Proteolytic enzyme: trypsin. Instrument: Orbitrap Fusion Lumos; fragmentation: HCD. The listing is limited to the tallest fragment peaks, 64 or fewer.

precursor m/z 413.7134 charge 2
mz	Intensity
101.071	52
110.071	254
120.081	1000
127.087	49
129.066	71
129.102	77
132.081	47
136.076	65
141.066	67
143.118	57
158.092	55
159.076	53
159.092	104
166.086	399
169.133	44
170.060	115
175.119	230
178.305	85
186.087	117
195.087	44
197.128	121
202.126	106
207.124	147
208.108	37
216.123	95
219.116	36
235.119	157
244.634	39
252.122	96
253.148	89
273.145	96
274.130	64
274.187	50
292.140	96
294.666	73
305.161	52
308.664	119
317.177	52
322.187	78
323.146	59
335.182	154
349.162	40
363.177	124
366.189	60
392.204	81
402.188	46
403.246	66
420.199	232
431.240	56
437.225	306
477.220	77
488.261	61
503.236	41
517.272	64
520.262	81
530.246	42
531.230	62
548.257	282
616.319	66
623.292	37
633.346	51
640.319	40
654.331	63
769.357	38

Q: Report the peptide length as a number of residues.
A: 8 amino acid residues.

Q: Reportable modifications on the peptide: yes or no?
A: No, none.

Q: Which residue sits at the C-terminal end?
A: The residue is phenylalanine (F).

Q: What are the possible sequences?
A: AGPHGQLF (prob. 0.98)

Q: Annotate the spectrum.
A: 166.09: y1 | 129.07: b2 | 363.18: b4 | 420.20: b5 | 548.26: b6 | 208.11: b3-H2O | 402.19: b5-H2O | 530.25: b6-H2O | 531.23: b6-NH3 | 101.07: a2 | 335.18: a4 | 392.20: a5 | 520.26: a6 | 292.14: int(GPH) | 323.15: int(HGQ) | 349.16: int(GPHG) | 110.07: immonium H | 120.08: immonium F